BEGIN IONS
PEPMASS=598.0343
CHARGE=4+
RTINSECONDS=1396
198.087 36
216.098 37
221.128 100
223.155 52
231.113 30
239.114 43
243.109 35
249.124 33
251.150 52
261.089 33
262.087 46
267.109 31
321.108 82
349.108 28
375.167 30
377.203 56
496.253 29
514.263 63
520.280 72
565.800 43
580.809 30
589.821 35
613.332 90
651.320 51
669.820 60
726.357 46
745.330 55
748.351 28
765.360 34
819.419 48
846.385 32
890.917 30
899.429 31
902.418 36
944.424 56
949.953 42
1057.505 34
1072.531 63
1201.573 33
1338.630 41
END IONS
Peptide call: AGNTFTC[Carbamidomethyl]SVLHEGLHNHHTEK [very strong, 99%]
Modifications: carbamidomethylation on C7
Calculated mass: 2388.1029 Da
Precursor error: +2.2 ppm
Intensity explained: 58%
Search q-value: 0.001
Order taken from the database: A1-N3, T4-F5, S8-V9, G13-L14, T19-E20
Assignments: 1072.531 (y9), 514.263 (y4), 669.820 (y11++), 377.203 (y3), 223.155 (int LH-CO), 251.150 (int LH), 651.320 (y5), 819.419 (y14++), 262.087 (int TC[Carbamidomethyl]), 726.357 (y12++), 239.114 (int HT), 949.953 (y16++), 1338.630 (y11), 216.098 (int NT), 198.087 (int NT-H2O), 902.418 (y7), 243.109 (b3), 765.360 (y6), 1201.573 (y10), 249.124 (y4-NH3++), 899.429 (y15++), 267.109 (int HE), 890.917 (y15-NH3++), 496.253 (y4-H2O), 748.351 (b20+++)

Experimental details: Proteins were cut into peptides with trypsin. Fragmentation was carried out by HCD, with Q Exactive as the instrument.